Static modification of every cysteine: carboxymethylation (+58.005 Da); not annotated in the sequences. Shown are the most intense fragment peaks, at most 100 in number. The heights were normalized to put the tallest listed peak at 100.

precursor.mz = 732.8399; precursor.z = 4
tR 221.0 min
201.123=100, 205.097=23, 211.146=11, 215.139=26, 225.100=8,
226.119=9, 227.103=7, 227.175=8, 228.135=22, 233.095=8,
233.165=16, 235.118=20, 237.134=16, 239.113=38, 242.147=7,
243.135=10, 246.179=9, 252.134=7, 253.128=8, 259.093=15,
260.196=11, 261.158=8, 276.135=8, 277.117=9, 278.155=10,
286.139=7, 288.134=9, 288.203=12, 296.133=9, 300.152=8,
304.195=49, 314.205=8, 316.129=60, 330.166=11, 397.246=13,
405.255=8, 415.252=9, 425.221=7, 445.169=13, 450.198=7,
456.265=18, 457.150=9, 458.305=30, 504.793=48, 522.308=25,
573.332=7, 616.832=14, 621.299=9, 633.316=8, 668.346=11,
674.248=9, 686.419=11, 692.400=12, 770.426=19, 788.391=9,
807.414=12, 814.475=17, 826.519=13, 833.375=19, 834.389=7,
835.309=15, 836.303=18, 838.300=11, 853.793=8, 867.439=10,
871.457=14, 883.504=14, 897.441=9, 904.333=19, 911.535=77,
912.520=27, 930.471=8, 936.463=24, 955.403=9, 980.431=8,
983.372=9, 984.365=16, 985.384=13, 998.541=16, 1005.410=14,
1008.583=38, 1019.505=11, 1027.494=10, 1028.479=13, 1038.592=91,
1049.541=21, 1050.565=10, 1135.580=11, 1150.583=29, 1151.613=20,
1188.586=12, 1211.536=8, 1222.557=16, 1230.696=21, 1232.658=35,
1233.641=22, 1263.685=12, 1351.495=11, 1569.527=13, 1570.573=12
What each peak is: y2 +LR (288.203); y4 +GL (458.305); y5 +D (573.332); y6 +L (686.419); y8 +GA (814.475); y9 +P (911.535); y9 2+ (456.265); y10 +P (1008.583); y10 2+ (504.793); b2 +TH (239.113); b3 +G (296.133); b4 +C (457.150); b14 2+ (904.333)
Sequence: THGCPEWREECSFELPPGALDGLLR
Match probability: 90%
PTMs: only the fixed ones; Mass error: +3.0 ppm; Share of listed intensity explained: 20%; Bonds covered: 11 of 24; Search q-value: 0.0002; Species: Callithrix jacchus; Measured neutral mass: 2927.330 Da; Residues the ladder does not order: T1-H2, P5-E14, G18-A19, G22-L23, L24-R25

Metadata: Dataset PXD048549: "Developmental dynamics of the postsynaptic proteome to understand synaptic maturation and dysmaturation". The study's record names Callithrix jacchus and Mus musculus. The study tracks how the protein composition of the postsynaptic density changes during brain development in mice (2 to 12 weeks) and common marmosets (0 to 24 months) using label-free proteomics of purified postsynaptic density fractions. This dataset holds a single marmoset brain run, so it supports no within-dataset comparison. Conditions of this sample: health: normal; time: adult; extract: postsynaptic density fraction. The peptides result from digestion with trypsin. The spectra come from Q Exactive HF-X, and fragmentation was by HCD.